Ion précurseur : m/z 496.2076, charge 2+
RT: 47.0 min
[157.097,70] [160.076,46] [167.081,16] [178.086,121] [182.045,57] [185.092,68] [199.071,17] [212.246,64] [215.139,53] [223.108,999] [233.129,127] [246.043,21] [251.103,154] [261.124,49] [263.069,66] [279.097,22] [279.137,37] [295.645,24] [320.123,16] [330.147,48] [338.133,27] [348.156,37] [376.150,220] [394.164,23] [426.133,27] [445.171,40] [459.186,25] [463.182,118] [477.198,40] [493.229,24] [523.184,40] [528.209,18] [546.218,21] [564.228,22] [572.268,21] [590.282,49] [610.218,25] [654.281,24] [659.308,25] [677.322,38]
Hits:
- SYSPYDM(+15.99)L (confidence 0.95)
Mods: oxidation on M7
Formula: C44H62N8O16S
Bonds covered: 4 of 7
Peaks accounted for:
- y2 +M(+15.99)L, 279.137
- y3 +D, 394.164
- y5 +PY, 654.281
- b2 +SY, 251.103
- b3 +S, 338.133
- y2-CH4SO, 215.139
- y3-H2O, 376.150
- y4-CH4SO, 493.229
- y5-CH4SO, 590.282
- b3-H2O, 320.123
- a2, 223.108
- SP-CO internal, 157.097
- SP-H2O internal, 167.081
- SP internal, 185.092
- PY-CO internal, 233.129
- PY internal, 261.124
- DM(+15.99) internal, 263.069
- YD internal, 279.097
- YSP-H2O internal, 330.147
- YSP internal, 348.156
- YDM(+15.99) internal, 426.133
- SPYD internal, 463.182
- PYDM(+15.99) internal, 523.184

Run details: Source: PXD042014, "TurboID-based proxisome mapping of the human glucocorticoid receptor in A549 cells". The material is from Homo sapiens. Recorded for this sample: strain: A549; material: cells; extract: streptavidin pull-down of biotinylated proteins. Enzyme used for proteolysis: trypsin. For these measurements the instrument was Q Exactive HF and fragmentation was done by HCD.